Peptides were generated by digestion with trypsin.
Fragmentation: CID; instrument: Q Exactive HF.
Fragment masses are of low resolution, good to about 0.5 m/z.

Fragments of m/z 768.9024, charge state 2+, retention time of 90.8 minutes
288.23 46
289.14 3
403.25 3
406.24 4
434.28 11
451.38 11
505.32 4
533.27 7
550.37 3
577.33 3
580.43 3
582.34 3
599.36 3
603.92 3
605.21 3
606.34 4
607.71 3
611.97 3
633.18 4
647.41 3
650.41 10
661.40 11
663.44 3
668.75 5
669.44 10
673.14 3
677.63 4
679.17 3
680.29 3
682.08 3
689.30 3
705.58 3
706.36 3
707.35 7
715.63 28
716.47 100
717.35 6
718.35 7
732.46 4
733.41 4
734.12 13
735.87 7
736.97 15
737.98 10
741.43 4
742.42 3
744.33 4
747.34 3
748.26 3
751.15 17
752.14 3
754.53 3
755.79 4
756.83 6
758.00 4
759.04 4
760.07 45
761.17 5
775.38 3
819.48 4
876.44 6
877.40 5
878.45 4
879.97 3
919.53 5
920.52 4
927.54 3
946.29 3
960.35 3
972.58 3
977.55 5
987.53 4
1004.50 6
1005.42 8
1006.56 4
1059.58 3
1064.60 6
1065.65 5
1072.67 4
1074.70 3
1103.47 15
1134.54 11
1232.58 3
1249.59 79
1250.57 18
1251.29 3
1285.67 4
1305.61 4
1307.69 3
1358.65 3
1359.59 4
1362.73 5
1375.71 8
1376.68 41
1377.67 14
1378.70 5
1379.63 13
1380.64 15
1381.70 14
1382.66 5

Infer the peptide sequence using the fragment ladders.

The precursor ion (m/z 768.9024, charge 2+) has a neutral mass of 1535.790 Da.

Here is the y series, read from the C-terminus and starting from water plus a proton (19.018):
y2 288.23: +269.21 = a mass that would fit L/I + R
y3 403.25: +115.02 = D
y5 718.35: +315.10 = a mass that would fit E + W
y6 775.38: +57.03 = G
y7 876.44: +101.06 = T
y8 1004.50: +128.06 = Q
y9 1103.47: +98.97 = V
Gap from the last y ion to MH+: 433.33 = E with the terminal +304.21

For the b series, read from the N-terminus and start from a proton (1.007):
b1 434.28: +433.27 = E with the terminal +304.21
b2 533.27: +98.99 = V
b3 661.40: +128.13 = Q
b5 819.48: +158.08 = a mass that would fit A + S, or G + T
b6 1005.42: +185.94 = W
b7 1134.54: +129.12 = E
b8 1249.59: +115.05 = D
b9 1362.73: +113.14 = L/I
What is left from the last b ion to MH+ less water: 156.06 = R

The match is the peptide [TMTpro]-EVQTGWEDLR. Its calculated mass is 1535.790 Da. Caveat: nothing in these steps tells L from I.

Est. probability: 0.99
Labelled peaks:
1249.59,b8
288.23,y2
760.07,precursor-H2O^2
1250.57,b8+i
1103.47,y9
434.28,b1
1134.54,b7
661.40,b3
1005.42,b6
718.35,y5
533.27,b2
1004.50,y8
876.44,y7
1362.73,b9
977.55,a6
505.32,a2
744.33,b4-H2O
1006.56,b6+i
406.24,a1
819.48,b5
775.38,y6
403.25,y3
1232.58,b8-NH3